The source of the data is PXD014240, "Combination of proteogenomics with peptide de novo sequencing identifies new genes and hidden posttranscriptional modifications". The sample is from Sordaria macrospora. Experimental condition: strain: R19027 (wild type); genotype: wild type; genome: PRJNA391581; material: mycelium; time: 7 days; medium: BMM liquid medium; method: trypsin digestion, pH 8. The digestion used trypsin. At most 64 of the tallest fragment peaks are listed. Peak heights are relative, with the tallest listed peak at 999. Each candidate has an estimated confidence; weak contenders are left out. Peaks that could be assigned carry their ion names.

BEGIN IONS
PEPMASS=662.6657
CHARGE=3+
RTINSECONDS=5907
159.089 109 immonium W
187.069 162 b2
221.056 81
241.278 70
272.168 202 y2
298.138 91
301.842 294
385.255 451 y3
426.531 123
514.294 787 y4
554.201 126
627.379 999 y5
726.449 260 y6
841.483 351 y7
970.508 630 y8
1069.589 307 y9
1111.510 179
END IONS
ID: ADSTWGEAVVEDVLELPR (99%)
Molecular formula: C87H136N22O31 | Calculated mass: 1984.9742 Da | Protein match: WW domain-containing protein (SMACR_12886, A0A8S8ZYV8) | Measured neutral mass: 1984.975 Da | Order not shown by the fragments: A1-D2, S3-V9, P17-R18